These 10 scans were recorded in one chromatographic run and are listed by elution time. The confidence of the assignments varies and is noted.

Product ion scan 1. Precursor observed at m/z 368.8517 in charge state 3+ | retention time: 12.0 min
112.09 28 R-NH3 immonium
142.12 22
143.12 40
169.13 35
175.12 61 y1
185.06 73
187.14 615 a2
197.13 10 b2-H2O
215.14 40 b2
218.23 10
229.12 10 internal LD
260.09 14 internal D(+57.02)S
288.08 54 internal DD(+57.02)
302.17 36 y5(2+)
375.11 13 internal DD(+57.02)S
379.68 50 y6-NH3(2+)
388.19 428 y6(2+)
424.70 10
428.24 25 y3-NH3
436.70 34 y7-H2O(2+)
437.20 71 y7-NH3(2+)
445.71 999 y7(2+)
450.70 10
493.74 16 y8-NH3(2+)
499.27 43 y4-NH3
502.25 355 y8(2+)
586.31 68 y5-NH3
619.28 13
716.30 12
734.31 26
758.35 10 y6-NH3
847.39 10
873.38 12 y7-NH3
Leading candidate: TLDD(+57.02)SANRR
Confidence: favoured

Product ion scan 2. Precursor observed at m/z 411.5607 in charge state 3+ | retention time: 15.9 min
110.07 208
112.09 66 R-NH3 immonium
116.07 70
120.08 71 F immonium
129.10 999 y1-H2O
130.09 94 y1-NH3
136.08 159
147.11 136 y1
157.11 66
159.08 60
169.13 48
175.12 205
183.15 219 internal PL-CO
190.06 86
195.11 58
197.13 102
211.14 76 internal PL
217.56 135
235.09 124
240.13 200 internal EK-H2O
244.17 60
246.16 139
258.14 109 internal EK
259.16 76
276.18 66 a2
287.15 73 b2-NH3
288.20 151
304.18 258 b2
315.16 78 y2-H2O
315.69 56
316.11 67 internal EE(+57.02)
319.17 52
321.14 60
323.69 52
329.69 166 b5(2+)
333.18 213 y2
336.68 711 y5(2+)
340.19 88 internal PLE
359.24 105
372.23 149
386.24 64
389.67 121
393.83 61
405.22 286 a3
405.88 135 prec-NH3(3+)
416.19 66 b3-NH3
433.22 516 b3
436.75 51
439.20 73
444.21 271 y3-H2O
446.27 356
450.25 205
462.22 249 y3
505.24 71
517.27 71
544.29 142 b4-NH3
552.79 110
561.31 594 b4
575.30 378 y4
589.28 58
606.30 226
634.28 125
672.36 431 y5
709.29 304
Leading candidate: RFEKPLEE(+57.02)K
Confidence: favoured

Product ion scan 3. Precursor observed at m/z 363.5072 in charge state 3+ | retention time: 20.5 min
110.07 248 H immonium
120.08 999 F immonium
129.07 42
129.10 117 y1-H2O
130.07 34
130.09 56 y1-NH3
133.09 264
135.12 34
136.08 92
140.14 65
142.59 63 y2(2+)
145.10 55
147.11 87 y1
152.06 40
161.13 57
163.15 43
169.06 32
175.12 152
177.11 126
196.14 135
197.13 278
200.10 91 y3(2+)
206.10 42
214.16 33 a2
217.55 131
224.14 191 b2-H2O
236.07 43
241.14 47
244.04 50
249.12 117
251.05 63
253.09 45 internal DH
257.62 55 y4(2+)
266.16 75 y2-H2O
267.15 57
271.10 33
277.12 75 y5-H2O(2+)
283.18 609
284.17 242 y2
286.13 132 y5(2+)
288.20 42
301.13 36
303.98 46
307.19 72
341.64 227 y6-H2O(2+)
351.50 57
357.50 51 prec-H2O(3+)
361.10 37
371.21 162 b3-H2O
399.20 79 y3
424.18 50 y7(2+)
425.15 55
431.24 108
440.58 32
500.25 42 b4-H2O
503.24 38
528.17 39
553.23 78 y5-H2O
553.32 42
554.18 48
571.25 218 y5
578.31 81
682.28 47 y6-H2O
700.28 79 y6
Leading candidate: QLFEGDDHK
Confidence: secure
Formula: C47H69N13O17; Calculated mass: 1087.4934 Da; Mass error: +5.8 ppm; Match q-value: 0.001; Taxon: Homo sapiens

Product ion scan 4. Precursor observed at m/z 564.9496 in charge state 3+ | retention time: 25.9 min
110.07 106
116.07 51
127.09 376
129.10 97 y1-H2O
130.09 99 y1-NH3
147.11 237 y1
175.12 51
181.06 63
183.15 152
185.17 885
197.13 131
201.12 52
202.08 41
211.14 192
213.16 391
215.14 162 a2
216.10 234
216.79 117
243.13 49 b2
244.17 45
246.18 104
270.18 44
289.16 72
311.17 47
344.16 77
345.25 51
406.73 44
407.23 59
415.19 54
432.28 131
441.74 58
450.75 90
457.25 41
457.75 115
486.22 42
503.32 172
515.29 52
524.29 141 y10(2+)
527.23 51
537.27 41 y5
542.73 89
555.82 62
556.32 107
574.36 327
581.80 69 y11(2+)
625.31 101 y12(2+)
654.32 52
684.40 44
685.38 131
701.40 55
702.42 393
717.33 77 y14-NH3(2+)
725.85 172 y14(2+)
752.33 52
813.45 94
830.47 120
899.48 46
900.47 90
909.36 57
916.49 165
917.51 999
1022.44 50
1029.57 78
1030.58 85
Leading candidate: EISNSDGTRPVGM(+31.99)LGK
Confidence: uncertain

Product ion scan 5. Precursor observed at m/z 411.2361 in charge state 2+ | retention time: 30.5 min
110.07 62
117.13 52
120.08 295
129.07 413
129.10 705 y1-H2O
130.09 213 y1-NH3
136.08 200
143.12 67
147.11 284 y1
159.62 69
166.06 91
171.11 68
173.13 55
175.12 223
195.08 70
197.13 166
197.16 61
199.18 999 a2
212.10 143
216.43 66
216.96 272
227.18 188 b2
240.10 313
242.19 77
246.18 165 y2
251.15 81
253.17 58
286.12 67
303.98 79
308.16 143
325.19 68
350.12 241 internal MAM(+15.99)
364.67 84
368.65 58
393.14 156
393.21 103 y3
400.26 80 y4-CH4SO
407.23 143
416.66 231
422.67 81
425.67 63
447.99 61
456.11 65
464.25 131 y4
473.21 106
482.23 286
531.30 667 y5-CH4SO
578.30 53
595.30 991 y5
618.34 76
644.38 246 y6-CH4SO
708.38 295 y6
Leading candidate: IIMAM(+15.99)VK
Confidence: secure
Formula: C36H68N8O9S2; Calculated mass: 820.4551 Da; Mass error: +3.1 ppm; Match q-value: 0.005; Taxon: Homo sapiens

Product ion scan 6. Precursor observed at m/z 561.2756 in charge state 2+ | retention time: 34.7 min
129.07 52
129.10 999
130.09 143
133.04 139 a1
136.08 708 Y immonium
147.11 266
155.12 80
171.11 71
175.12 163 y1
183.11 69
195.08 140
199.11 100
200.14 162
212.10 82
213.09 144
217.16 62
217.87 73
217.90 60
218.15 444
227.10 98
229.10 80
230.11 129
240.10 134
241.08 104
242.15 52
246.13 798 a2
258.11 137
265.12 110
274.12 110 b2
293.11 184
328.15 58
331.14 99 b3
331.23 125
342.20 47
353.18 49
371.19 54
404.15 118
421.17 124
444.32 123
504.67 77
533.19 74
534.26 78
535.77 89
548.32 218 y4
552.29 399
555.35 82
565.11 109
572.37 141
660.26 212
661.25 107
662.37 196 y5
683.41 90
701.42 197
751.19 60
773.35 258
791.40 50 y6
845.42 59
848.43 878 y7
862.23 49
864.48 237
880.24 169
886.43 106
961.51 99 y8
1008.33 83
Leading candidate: C(+57.02)LGENPYIR
Confidence: secure
Formula: C48H76N14O15S; Calculated mass: 1120.5335 Da; Mass error: +2.8 ppm; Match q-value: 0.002; Taxon: Homo sapiens

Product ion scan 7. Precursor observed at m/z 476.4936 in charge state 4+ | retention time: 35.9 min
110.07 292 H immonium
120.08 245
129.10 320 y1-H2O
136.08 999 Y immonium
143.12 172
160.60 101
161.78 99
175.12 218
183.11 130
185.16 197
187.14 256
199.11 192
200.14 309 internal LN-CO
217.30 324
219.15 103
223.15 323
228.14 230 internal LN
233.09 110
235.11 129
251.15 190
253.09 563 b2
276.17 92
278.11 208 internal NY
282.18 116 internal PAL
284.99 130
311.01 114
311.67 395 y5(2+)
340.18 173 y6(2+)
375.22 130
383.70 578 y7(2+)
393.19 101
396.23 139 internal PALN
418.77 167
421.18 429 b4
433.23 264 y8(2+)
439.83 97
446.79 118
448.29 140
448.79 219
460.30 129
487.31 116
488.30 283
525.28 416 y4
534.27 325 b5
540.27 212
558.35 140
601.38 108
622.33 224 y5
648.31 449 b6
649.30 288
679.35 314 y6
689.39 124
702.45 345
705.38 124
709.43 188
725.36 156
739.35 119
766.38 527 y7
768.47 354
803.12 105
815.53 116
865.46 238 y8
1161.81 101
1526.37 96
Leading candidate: DHPALNYNIVSGPPSH(+57.02)K
Confidence: favoured

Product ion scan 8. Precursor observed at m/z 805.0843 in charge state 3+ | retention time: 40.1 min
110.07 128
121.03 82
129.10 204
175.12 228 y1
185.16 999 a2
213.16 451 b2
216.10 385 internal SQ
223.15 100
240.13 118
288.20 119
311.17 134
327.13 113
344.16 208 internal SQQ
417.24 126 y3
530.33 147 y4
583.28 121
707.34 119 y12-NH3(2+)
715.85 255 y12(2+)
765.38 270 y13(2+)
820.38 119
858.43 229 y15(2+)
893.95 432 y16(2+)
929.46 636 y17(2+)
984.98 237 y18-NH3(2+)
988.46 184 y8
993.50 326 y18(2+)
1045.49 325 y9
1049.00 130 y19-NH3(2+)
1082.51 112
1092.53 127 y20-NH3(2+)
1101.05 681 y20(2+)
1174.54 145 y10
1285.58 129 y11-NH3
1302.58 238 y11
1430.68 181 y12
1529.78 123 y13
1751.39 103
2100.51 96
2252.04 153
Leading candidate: VLSQQAASVVKQEGGDND(+57.02)LIER
Confidence: outside chance
Competing matches: VLSQQAASVVKQEGGD(+57.02)NDLIER, outside chance

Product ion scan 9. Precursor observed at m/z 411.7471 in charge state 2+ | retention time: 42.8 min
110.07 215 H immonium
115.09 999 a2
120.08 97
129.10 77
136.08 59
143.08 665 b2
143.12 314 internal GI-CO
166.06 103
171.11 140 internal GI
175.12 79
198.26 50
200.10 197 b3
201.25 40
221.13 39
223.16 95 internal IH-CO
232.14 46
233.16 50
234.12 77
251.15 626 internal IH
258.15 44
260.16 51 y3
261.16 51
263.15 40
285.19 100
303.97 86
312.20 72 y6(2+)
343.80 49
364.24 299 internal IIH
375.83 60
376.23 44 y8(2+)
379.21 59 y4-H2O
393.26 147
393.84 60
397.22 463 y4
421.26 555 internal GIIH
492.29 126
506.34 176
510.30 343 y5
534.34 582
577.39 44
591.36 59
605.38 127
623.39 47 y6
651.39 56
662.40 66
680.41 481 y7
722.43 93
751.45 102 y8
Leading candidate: AAGIIHLGA
Confidence: secure
Formula: C37H63N11O10; Calculated mass: 821.4759 Da; Mass error: +4.5 ppm; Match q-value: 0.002; Taxon: Homo sapiens

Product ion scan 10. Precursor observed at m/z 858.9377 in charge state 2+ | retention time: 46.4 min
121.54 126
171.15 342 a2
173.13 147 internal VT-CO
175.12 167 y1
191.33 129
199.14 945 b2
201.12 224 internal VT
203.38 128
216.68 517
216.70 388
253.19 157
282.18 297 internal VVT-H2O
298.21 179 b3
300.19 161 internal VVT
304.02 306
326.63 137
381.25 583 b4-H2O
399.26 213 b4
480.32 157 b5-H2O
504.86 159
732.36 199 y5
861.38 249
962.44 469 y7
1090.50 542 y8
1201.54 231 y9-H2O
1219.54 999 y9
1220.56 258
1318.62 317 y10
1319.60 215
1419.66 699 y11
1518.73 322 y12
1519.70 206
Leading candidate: VVVTVEQTEE(+57.02)ELER
Confidence: outside chance
Competing matches: VVVTVEQTEEE(+57.02)LER, outside chance; VVVTVEQTEEELE(+57.02)R, outside chance

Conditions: The sample material stems from Homo sapiens. The peptides come from proteins digested with trypsin. The mass spectrometer used was Q Exactive, with HCD as the fragmentation method.